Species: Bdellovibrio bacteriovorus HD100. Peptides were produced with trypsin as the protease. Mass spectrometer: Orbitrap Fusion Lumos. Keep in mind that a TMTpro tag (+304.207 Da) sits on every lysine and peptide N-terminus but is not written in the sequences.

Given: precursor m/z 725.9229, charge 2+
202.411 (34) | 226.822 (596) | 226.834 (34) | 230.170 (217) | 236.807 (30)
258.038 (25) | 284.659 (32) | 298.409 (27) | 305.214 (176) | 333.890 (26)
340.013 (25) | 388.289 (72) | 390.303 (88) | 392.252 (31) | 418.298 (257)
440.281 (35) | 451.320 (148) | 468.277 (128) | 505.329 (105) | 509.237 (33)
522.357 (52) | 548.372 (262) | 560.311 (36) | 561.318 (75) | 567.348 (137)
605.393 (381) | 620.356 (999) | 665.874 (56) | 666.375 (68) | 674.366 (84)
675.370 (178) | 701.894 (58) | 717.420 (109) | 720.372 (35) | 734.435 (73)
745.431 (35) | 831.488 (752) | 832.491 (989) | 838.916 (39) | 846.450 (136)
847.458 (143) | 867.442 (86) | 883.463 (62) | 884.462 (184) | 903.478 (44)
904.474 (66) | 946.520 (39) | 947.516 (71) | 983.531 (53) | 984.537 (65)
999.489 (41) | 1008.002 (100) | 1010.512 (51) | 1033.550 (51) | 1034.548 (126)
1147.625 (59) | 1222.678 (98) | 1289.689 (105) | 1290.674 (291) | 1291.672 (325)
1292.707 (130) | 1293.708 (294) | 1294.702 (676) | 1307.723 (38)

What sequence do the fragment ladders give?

The 2+ precursor ion, m/z 725.9229, has neutral mass 1449.831 Da.

In the y series, reading runs from the C-terminus and begins at water plus a proton (19.018):
y1 451.320: +432.302 = K(+304.21)
y2 548.372: +97.052 = P
y3 605.393: +57.021 = G
y4 734.435: +129.042 = E
y5 831.488: +97.053 = P
y6 946.520: +115.032 = D
y7 1033.550: +87.030 = S
From the final y ion to the full peptide (MH+): 417.29 = L/I with the terminal +304.21

b ions read from the N-terminal end; the starting point is a proton (1.007):
b1 418.298: +417.291 = L/I with the terminal +304.21
b2 505.329: +87.031 = S
b3 620.356: +115.027 = D
b5 846.450: +226.094 = a gap that fits E + P (order open)
b6 903.478: +57.028 = G
From the last b ion to the whole peptide (MH+ - H2O): 529.35 = a gap that fits K(+304.21) + P (order open)

Sequence matched: LSDPEGPK (theoretical mass 1449.832 Da). The mass differences alone cannot distinguish L from I.

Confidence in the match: 99%
Peak labels:
620.36 → b(3)
831.49 → y(5)
605.39 → y(3)
548.37 → y(2)
418.30 → b(1)
305.21 → intact tag
451.32 → y(1)
847.46 → b(5) isotope
846.45 → b(5)
505.33 → b(2)
390.30 → a(1)
734.44 → y(4)
1033.55 → y(7)
903.48 → b(6)
946.52 → y(6)